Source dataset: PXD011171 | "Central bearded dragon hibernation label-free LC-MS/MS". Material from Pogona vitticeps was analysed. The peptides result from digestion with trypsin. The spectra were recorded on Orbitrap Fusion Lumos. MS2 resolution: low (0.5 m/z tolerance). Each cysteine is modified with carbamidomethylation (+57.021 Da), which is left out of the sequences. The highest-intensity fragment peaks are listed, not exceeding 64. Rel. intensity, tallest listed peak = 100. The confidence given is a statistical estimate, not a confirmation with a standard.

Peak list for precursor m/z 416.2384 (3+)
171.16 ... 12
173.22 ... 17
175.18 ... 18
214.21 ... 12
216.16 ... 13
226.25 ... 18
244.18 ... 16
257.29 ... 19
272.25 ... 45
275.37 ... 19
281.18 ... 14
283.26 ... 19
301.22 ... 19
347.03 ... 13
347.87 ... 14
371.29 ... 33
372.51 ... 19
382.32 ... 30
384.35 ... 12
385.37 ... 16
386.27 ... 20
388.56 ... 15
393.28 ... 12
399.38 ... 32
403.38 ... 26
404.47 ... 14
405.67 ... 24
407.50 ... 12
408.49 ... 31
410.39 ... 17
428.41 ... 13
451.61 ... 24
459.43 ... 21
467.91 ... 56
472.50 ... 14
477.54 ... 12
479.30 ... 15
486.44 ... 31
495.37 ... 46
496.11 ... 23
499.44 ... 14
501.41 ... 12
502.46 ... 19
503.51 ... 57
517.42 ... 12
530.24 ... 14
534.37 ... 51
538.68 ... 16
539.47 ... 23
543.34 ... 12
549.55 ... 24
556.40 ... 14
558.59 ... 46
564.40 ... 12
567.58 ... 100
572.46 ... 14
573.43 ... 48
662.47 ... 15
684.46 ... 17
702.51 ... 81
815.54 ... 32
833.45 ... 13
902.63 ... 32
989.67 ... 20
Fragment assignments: 275.37 (y(2)), 403.38 (y(3)), 502.46 (y(4)), 573.43 (y(5)), 702.51 (y(6)), 815.54 (y(7)), 408.49 (y(7)²⁺), 902.63 (y(8)), 989.67 (y(9)), 495.37 (y(9)²⁺), 567.58 (y(11)²⁺), 171.16 (b(2)), 257.29 (y(2)-H2O), 385.37 (y(3)-H2O), 556.40 (y(5)-NH3), 410.39 (parent-H2O³⁺)
Call: (+42.01)-AGSSSIEAVKKK [99%]
Mods: acetylation on the N-terminus; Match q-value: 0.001; From protein: Tropomyosin beta chain isoform X5 (TPM2, A0ABM5FUX5); Location: 2-13; Neutral mass: 1245.693 Da; Stretches of unproven order: none